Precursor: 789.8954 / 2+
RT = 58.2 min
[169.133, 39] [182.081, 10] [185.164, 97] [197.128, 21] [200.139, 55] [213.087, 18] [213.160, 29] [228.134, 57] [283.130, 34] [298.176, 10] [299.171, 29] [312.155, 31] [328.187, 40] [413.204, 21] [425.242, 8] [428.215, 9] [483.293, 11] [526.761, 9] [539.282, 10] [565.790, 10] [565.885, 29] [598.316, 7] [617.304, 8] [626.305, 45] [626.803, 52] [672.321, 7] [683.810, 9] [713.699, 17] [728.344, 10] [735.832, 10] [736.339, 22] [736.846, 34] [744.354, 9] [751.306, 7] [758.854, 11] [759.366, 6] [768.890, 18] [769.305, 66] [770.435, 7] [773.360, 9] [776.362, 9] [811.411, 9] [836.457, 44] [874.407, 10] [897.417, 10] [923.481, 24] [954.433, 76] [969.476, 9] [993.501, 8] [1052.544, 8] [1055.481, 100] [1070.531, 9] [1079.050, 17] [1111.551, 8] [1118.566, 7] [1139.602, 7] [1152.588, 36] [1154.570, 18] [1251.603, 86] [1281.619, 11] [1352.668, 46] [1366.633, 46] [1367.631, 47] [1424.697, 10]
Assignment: VIDPVTGKPC[+57.0215]AGTTY (confidence 99%)
Modifications: carbamidomethylation on C10 | Matched intensity: 54% | Order taken from the database: V1-I2, K8-G12
Marked peaks:
int PV-28: 169.133
y1: 182.081
a2: 185.164
int PV: 197.128
int DP: 213.087
b2: 213.160
y2: 283.130
int PVT: 298.176
int DPV: 312.155
b3: 328.187
int DPVT: 413.204
b4: 425.242
int PVTGK: 483.293
b12^2+: 598.316
y12-18^2+: 617.304
y12^2+: 626.305
y12^2+ isotope: 626.803
y13^2+: 683.810
y7-18: 751.306
y8: 897.417
y9: 954.433
y10: 1055.481
y12: 1251.603
y13: 1366.633
y13 isotope: 1367.631

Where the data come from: Sample from Homo sapiens. Recorded for this sample: strain: NB4; material: cells; medium: RPMI-1640; method: label-free nanoLC-MS/MS, Q Exactive, Top10 HCD. These are HCD spectra.